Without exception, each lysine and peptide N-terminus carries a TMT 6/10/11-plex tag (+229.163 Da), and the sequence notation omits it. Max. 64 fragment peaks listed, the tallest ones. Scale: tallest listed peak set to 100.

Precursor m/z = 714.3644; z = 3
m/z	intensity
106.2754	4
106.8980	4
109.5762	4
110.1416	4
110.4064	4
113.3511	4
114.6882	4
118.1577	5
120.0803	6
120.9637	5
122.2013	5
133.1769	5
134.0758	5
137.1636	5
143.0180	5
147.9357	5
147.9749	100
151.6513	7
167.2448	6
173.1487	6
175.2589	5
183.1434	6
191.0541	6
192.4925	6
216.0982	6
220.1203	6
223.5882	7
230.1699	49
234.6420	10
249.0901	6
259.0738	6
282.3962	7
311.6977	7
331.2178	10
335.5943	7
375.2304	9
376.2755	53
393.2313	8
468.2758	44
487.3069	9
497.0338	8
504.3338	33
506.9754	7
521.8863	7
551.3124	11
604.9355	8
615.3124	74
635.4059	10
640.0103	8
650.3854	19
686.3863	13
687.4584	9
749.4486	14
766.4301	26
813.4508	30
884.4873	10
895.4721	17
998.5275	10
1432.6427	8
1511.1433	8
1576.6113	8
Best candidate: THM(ox)VVANTM(ox)EDFQK (99%)
PTMs: oxidation on M3 and oxidation on M9; Mass error: +0.7 ppm; Share of listed intensity explained: 55%; Backbone bonds with an ion: 10 of 13; From protein: Bifunctional glutamate/proline--tRNA ligase (EPRS1, A0A8P0SFT2); Protein positions: 1419-1432
Fragment ions: 120.0803 is immonium F | 216.0982 is internal NT | 230.1699 is whole tag | 234.6420 is b2++ | 249.0901 is internal TM(ox) | 331.2178 is b1 | 376.2755 is y1 | 468.2758 is b2 | 487.3069 is y2-NH3 | 504.3338 is y2 | 551.3124 is b3-CH4SO | 615.3124 is b3 | 650.3854 is b4-CH4SO | 749.4486 is b5-CH4SO | 766.4301 is y4 | 813.4508 is b5 | 884.4873 is b6 | 895.4721 is y5 | 998.5275 is b7

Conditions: The sample is from Canis lupus familiaris. Sample conditions: strain: MDCK-II. Digest: trypsin. Measurements were performed with Orbitrap Fusion Lumos as the instrument.